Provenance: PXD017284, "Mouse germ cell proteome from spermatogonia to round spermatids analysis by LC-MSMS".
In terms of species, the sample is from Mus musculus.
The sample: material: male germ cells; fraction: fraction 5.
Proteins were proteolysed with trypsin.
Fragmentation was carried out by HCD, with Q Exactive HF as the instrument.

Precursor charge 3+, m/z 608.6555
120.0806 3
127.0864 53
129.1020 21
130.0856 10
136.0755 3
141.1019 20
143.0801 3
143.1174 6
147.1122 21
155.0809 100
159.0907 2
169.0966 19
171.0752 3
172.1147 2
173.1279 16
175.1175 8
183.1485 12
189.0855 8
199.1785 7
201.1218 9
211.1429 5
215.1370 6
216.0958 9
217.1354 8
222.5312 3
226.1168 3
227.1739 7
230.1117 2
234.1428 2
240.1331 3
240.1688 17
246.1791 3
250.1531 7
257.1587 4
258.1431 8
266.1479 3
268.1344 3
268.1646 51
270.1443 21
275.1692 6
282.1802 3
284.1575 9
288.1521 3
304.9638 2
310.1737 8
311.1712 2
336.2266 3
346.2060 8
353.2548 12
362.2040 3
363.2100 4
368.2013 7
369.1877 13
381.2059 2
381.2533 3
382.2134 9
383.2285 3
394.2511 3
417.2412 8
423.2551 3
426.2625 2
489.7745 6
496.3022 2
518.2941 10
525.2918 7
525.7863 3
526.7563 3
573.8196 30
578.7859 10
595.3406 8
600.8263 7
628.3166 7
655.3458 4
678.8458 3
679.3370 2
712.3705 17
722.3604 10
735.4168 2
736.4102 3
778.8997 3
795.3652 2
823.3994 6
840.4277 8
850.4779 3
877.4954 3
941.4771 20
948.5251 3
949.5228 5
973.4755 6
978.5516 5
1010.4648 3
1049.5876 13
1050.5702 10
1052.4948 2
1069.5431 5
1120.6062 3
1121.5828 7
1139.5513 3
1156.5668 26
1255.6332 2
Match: GPLLSTVSQTQGHTAAQK (prob. 99%)
PTMs: none
Formula: C77H130N24O27
Monoisotopic mass: 1822.9537 Da
Explained intensity: 65%
Bond coverage: 16 of 17
Peak identities:
127.0864 a2
129.1020 y1-H2O
130.0856 y1-NH3
143.0801 int. AA
147.1122 y1
155.0809 b2
171.0752 int. ST-H2O
173.1279 int. LS-CO
183.1485 int. PL-CO
189.0855 int. ST
199.1785 int. LL-CO
201.1218 int. LS
211.1429 int. PL
216.0958 int. SQ
227.1739 int. LL
230.1117 int. QT
240.1688 a3
250.1531 b3-H2O
257.1587 y2-H2O
258.1431 y2-NH3
268.1646 b3
270.1443 int. STV-H2O
275.1692 y2
288.1521 int. STV
346.2060 y3
353.2548 a4
381.2533 b4
417.2412 y4
518.2941 y5
526.7563 y10-NH3++
578.7859 y11++
628.3166 y12++
655.3458 y6
678.8458 y13++
712.3705 y7
722.3604 y14++
778.8997 y15++
823.3994 y8-NH3
840.4277 y8
941.4771 y9
1052.4948 y10-NH3
1069.5431 y10
1139.5513 y11-NH3
1156.5668 y11
1255.6332 y12